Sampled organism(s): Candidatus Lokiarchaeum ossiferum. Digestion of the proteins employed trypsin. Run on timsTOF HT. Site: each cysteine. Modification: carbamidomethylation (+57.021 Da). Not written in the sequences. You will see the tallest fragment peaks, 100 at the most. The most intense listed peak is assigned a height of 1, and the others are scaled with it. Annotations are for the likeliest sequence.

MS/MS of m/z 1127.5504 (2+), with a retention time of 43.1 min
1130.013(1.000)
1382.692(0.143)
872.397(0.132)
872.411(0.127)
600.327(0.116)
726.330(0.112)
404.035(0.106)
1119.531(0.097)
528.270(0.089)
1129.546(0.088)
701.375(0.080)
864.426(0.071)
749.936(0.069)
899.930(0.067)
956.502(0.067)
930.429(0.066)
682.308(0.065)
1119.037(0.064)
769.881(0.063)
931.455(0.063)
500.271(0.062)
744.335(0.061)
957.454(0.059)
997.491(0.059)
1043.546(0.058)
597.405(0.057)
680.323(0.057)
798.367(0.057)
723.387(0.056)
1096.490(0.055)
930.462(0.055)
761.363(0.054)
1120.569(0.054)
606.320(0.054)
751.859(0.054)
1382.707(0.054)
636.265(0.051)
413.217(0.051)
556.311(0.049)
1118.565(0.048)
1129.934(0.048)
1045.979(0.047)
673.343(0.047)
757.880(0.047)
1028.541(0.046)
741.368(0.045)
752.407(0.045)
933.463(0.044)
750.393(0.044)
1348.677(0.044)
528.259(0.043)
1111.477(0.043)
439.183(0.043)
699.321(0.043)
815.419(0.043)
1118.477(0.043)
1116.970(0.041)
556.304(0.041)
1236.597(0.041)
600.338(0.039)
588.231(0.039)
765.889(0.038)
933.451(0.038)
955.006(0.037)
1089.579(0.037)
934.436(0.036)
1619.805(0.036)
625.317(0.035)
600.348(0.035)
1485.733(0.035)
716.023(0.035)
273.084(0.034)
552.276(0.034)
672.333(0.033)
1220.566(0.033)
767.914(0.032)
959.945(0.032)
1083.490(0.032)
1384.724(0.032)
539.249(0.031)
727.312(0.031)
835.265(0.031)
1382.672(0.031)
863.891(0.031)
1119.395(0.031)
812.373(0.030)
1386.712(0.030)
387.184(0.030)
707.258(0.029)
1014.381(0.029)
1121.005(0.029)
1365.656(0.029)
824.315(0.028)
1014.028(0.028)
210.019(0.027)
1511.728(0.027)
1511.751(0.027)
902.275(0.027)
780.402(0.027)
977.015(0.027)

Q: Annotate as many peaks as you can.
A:
ion	m/z
y5	600.34
y6 +T	701.38
y7 +N	815.42
y8 +D	930.46
y9 +I	1043.55
y12 +PNQ	1382.69
y17++	977.02
b5	528.27
b7 +SE	744.34
b8 +Q	872.40
b10 +PN	1083.49
y12-NH3	1365.66
b7-H2O	726.33
a5	500.27
parent-NH3++	1119.04
parent-NH3++ iso1	1119.53

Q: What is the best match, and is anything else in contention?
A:
1. DADLLSEQPNQIDNTPNLEK (prob. 99%)

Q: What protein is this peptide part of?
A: Uncharacterized protein (NEF87_004170, A0ABY6HWT9), residues 308 to 327.

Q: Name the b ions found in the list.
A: b5, b7, b8 and b10.

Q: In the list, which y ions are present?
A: y5, y6, y7, y8, y9, y12 and y17.